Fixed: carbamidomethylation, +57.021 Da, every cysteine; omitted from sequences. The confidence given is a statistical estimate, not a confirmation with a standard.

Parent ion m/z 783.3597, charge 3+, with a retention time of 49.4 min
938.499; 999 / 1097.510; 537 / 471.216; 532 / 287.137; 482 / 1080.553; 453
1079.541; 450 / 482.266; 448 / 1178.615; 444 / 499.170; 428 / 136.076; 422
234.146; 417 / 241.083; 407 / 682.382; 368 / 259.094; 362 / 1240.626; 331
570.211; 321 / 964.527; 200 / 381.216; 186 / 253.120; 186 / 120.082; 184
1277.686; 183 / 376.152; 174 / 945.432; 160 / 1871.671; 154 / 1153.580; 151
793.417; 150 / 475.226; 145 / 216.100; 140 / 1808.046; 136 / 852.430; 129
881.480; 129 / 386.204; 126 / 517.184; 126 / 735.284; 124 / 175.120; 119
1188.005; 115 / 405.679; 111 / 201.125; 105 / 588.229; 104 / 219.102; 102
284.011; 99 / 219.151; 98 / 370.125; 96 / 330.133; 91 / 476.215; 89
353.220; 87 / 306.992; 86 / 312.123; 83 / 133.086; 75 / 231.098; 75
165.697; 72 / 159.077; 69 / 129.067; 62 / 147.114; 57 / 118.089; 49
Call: EEEEAFASSQSSQGAQSLTFSK
Estimated confidence: 99%
Could also be: none
Mods: none | Share of listed intensity explained: 52% | Bond coverage: 11 of 21 | Taxon: Homo sapiens | Order not shown by the fragments: A5-F6, A7-Q10, S11-Q13, A15-Q16, S17-L18
Peak assignments:
y1 147.114
y2 234.146
y3 381.216
y4 482.266
y6 682.382
y8 881.480
y9 938.499
y12 1240.626
b2 259.094
b4 517.184
b6 735.284
y7-NH3 793.417
b2-H2O 241.083
b3-H2O 370.125
b4-H2O 499.170
b5-H2O 570.211
a2 231.098
internal-GA 129.067
internal-AS 159.077
internal-SL 201.125
internal-SQ 216.100
internal-AQS 287.137
internal-EEA-H2O 312.123
internal-EEA 330.133
Imm-F 120.082

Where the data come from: The sample originates from Homo sapiens. The enzyme used for digestion was trypsin. Fragmentation technique: HCD.